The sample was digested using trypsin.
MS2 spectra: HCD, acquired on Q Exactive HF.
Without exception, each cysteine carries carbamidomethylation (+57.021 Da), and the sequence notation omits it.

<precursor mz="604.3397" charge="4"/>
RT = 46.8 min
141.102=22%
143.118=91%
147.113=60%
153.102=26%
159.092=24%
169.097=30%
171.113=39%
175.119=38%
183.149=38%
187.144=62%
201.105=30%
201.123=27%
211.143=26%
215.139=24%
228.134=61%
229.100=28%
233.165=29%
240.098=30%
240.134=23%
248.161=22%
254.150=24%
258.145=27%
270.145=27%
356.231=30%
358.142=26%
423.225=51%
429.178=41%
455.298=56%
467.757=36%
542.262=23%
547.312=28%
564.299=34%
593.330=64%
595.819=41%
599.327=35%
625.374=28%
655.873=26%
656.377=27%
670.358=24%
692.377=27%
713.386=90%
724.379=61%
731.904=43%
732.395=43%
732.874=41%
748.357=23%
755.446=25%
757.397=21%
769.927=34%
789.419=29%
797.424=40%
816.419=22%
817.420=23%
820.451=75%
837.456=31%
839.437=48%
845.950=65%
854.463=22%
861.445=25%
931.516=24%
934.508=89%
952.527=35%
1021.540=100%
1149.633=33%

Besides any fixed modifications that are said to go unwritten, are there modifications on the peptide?
No reportable modification.

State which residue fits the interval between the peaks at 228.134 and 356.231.
Measured gap 128.097 versus residue mass 128.095: a match to lysine (K).

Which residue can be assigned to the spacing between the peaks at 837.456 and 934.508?
The difference is 97.052, which corresponds to proline (P), residue mass 97.053.

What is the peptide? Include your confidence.
VQKVPATPMEALKSPLMGIFEK (confidence 0.99)

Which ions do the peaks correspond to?
147.113 y1, 423.225 y3, 593.330 y5, 837.456 y7, 934.508 y8, 467.757 y8(2+), 1021.540 y9, 1149.633 y10, 731.904 y13(2+), 797.424 y14(2+), 845.950 y15(2+), 564.299 y15(3+), 228.134 b2, 356.231 b3, 455.298 b4, 952.527 b9, 258.145 y2-H2O, 732.395 b14-NH3(2+), 141.102 int PA-CO, 143.118 int GI-CO, 169.097 int PA, 171.113 int GI, 183.149 int PL-CO, 201.105 int PM-CO, 211.143 int PL, 229.100 int PM, 270.145 int PAT, 358.142 int PME, 429.178 int PMEA, 542.262 int PMEAL, 670.358 int PMEALK

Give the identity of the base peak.
m/z 1021.540 = y9; the last 9 residues (SPLMGIFEK), charge 1+.